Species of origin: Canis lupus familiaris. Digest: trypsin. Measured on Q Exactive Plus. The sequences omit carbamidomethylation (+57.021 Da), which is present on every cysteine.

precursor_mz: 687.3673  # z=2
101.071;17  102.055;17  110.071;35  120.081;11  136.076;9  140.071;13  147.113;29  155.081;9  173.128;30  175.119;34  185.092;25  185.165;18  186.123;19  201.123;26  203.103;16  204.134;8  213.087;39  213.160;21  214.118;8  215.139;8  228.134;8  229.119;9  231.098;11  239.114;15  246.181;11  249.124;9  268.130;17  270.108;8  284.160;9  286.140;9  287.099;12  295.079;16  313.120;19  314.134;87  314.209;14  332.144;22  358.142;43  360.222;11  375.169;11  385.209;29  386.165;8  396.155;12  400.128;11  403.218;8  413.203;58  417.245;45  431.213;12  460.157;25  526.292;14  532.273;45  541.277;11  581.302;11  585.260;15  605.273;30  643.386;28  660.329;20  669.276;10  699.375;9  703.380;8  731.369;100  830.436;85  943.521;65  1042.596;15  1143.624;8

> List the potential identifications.
ETTVLVAQN(+0.98)GNVK [almost certain]

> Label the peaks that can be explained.
101.071 is imm(Q) | 102.055 is a1 | 147.113 is y1 | 173.128 is int. TV-CO | 185.165 is int. VL-CO | 186.123 is int. NV-CO | 201.123 is int. TV | 203.103 is a2 | 213.087 is b2-H2O | 213.160 is int. VL | 214.118 is int. NV | 231.098 is b2 | 246.181 is y2 | 287.099 is int. N(+0.98)GN | 314.134 is b3-H2O | 314.209 is int. TVL | 332.144 is b3 | 360.222 is y3 | 386.165 is int. N(+0.98)GNV | 403.218 is a4 | 413.203 is b4-H2O | 417.245 is y4 | 431.213 is b4 | 526.292 is b5-H2O | 532.273 is y5 | 660.329 is y6 | 731.369 is y7 | 830.436 is y8 | 943.521 is y9 | 1042.596 is y10